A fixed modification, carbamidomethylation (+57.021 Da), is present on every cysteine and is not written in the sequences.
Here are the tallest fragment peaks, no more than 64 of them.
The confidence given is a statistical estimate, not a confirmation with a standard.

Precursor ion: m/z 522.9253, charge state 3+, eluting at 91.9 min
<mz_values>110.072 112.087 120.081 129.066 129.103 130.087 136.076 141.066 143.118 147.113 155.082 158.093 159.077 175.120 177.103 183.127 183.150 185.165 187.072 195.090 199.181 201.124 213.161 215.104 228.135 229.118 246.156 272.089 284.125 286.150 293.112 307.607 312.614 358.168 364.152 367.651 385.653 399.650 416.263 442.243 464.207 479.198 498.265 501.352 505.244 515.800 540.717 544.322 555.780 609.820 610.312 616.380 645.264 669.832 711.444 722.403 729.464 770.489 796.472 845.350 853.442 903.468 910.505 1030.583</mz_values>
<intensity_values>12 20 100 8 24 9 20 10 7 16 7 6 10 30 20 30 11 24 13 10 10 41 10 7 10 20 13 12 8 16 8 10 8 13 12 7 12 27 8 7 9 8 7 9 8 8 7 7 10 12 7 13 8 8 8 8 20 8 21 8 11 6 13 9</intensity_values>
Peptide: VEEVDAAMNARPHK, 90%
Precursor mass error: -5.1 ppm; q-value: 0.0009; Precursor neutral mass: 1565.754 Da; Cleavage: one end was not made by the enzyme; Residues the ladder does not order: V1-E2, N9-H13
Peak identities: y1 (147.11) | y6 (722.40) | y7 (853.44) | y9 2+ (498.27) | y10 2+ (555.78) | y12 2+ (669.83) | b2 (229.12) | b3 (358.17) | y1-H2O (129.10) | y1-NH3 (130.09) | a2 (201.12) | imm. H (110.07) | imm. R-NH3 (112.09)

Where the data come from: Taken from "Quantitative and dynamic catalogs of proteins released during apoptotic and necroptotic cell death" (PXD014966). This one is from Homo sapiens. The study maps proteins released by human myeloid cells undergoing TNF-induced apoptosis or necroptosis using label-free proteomics in time-course experiments. These runs are total proteomes of cells treated with vehicle, a caspase inhibitor, or TNF plus a SMAC mimetic for 1 to 7 hours. Sample details: treatment: vehicle (DMSO); time: 7 h; method: label-free. The proteins had been digested by trypsin. Precursors were fragmented using HCD.